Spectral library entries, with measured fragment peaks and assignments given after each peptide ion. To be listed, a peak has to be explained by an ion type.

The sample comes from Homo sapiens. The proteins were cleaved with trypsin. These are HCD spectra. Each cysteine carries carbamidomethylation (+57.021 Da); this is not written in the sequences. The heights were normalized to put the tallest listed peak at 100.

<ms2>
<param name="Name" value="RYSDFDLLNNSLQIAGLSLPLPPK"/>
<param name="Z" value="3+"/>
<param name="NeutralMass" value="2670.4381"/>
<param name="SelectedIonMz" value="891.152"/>
<mz_values>242.15 244.17 341.22 522.23 551.36 654.30 663.31 664.44 751.47 784.32 864.57 897.41 921.58 992.62 1010.50 1105.71 1124.54 1233.75 1307.60 1325.61 1438.69 1566.75</mz_values>
<intensity_values>13.3 15.9 100.0 10.2 30.0 24.2 24.4 13.6 20.4 37.5 10.5 47.1 59.6 64.4 55.7 29.7 25.2 23.1 15.4 17.9 19.8 10.6</intensity_values>
<ion>"internal IAG" "y2+" "y3+" "b4+" "y5+" "b11-H2O++" "b11++" "y6+" "y7+" "b6+" "y8+" "b7+" "y9+" "y10+" "b8+" "y11+" "b9+" "y12+" "b11-H2O+" "b11+" "b12+" "b13+"</ion>
</ms2>
Confidence in the match: confident, 99%

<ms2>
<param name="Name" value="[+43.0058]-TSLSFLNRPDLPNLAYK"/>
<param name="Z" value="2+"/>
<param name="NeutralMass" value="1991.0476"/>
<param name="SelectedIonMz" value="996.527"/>
<mz_values>120.08 129.10 130.09 136.08 147.11 173.13 201.12 212.10 214.08 292.16 310.18 325.19 327.17 345.18 381.21 396.22 414.20 432.21 494.29 561.27 705.39 806.42 818.48 962.50 987.51 988.02 988.52 1030.55 1157.56 1174.58 1287.66 1300.70 1498.77 1583.85 1611.86 1647.89 1654.88 1665.86 1682.87</mz_values>
<intensity_values>24.9 38.8 21.3 41.0 37.5 14.0 7.4 32.9 24.7 6.5 65.9 23.1 14.4 15.3 46.4 13.8 26.7 14.2 14.6 22.1 42.7 22.7 44.6 41.6 6.5 21.1 34.9 20.0 15.4 100.0 70.4 16.6 31.5 7.1 8.1 17.6 8.0 13.1 31.8</intensity_values>
<ion>"Imm-F" "y1-H2O+" "y1-NH3+" "Imm-Y" "y1+" "internal SL-CO" "internal SL" "internal PN" "b2-H2O+" "y2-H2O+" "y2+" "internal LPN" "b3-H2O+" "b3+" "y3+" "internal PNLA" "b4-H2O+" "b4+" "y4+" "b5-H2O+" "y6+" "b14++" "y7+" "b8+" "precursor-H2O++" "precursor-NH3++" "precursor-NH3++ iso1" "y9+" "b10-NH3+" "b10+" "b11+" "y11+" "b13+" "a14+" "b14+" "y14+" "a15+" "b15-NH3+" "b15+"</ion>
</ms2>
Confidence in the match: confident, 99%